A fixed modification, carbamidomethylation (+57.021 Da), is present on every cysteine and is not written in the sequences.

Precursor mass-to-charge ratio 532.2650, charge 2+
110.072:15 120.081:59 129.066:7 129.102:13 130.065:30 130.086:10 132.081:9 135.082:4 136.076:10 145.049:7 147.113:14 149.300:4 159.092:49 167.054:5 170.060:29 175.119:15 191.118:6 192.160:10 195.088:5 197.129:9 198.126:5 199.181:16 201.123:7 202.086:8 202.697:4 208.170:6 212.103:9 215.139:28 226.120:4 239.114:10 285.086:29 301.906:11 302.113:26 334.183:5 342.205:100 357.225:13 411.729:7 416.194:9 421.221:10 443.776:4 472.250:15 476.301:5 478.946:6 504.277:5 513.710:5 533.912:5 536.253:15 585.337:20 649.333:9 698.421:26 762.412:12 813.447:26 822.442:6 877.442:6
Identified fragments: 159.092 = W immonium; 175.119 = y1; 302.113 = b2; 357.225 = y3-CH4SO; 421.221 = y3; 472.250 = y4-CH4SO; 536.253 = y4; 585.337 = y5-CH4SO; 649.333 = y5; 698.421 = y6-CH4SO; 762.412 = y6; 813.447 = y7-CH4SO; 877.442 = y7
Matches:
1. WDLLDVM[Oxidation]R (0.99)
PTMs: oxidation on M7 | Formula: C47H74N12O14S | Precursor error: -1.3 ppm | Intensity explained: 31% | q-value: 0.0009 | Order taken from the database: V6-M7

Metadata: Proteolysis: trypsin. Mass spectrometer Q Exactive, fragmentation HCD.